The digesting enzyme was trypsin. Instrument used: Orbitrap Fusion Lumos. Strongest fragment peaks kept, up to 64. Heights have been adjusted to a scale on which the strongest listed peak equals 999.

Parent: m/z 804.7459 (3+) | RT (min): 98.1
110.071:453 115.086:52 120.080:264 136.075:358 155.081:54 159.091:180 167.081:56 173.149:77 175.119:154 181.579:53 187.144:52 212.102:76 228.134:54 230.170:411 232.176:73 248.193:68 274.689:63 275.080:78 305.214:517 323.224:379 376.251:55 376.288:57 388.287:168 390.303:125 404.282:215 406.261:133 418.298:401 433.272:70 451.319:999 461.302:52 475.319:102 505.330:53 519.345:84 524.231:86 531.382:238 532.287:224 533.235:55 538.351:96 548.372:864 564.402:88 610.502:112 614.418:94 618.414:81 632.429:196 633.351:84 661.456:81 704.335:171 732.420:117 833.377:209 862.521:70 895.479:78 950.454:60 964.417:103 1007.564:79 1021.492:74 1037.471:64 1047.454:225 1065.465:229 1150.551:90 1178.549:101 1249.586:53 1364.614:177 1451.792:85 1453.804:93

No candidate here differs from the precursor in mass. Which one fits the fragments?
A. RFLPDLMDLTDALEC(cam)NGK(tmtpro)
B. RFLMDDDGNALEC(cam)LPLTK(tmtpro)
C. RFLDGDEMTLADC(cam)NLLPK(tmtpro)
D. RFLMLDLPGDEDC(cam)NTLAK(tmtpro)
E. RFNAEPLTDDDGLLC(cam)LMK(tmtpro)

C.

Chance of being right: 0.99
Ions assigned:
m/z 120.080: imm. F
m/z 274.689: y2^2
m/z 305.214: cleaved tag
m/z 451.319: y1
m/z 524.231: b9-18^2
m/z 532.287: b4
m/z 533.235: b9^2
m/z 548.372: y2
m/z 661.456: y3
m/z 704.335: b6
m/z 833.377: b7
m/z 964.417: b8
m/z 1037.471: a9
m/z 1047.454: b9-18
m/z 1065.465: b9
m/z 1150.551: a10
m/z 1178.549: b10
m/z 1249.586: b11
m/z 1364.614: b12